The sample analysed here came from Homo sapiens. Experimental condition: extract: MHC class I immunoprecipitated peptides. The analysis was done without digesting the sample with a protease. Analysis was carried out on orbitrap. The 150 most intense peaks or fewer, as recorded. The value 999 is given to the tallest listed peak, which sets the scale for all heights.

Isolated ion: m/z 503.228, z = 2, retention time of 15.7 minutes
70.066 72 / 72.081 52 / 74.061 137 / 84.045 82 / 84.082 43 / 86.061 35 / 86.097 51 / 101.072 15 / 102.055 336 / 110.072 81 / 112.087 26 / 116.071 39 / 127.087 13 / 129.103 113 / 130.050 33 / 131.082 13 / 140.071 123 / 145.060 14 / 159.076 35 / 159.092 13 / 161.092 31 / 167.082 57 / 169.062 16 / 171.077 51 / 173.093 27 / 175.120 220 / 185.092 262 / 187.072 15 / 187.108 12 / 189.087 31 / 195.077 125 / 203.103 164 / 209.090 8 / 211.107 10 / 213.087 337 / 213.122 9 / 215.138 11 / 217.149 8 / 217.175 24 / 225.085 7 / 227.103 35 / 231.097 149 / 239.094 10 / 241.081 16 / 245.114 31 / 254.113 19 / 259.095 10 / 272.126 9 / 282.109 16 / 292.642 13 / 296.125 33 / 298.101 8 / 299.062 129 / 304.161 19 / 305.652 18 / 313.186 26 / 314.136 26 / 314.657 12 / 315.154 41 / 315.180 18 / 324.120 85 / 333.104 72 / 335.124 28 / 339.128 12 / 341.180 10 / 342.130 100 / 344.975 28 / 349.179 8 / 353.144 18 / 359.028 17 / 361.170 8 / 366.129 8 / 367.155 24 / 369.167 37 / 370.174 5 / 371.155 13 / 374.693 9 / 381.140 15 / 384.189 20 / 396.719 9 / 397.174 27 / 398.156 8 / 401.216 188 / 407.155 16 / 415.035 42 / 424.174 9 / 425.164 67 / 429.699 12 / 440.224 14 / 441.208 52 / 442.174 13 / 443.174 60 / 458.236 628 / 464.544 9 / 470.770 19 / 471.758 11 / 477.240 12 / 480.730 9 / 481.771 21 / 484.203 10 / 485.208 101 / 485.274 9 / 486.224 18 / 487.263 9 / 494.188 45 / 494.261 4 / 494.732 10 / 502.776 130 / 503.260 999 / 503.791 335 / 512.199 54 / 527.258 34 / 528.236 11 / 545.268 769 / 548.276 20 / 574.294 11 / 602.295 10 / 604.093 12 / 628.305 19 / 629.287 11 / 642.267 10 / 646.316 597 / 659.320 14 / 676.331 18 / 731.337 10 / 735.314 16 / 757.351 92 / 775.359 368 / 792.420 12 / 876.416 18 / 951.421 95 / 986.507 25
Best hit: ETETSGPER (confidence 0.99)
Modifications: none
Elemental formula: C39H64N12O19
Backbone bonds with an ion: 7 of 8
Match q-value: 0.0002
Taxon: Homo sapiens
Stretches of unproven order: E1-T2
Interpreted peaks: y5 at 545.268, y4 at 458.236, y6 at 646.316, y7 at 775.359, b2-H2O at 213.087, a1 at 102.055, y1 at 175.120, y3 at 401.216, a2 at 203.103, b2 at 231.097, Imm-T at 74.061, b3-H2O at 342.130, y7-H2O at 757.351, Imm-E-H2O at 84.045, Imm-P at 70.066, b4-H2O at 443.174, y4-NH3 at 441.208, int. TS-H2O at 171.077, int. PE at 227.103, y5-H2O at 527.258, int. TS at 189.087, int. TS-CO at 161.092, Imm-R-NH3 at 112.087, y3-NH3 at 384.189, y6-H2O at 628.305, y2 at 304.161, int. SG at 145.060, y4-H2O at 440.224, int. SGPE at 371.155, y8-H2O²⁺ at 429.699, y6-H2O²⁺ at 314.657, y6-NH3 at 629.287, y5-NH3 at 528.236, int. PE-H2O at 209.090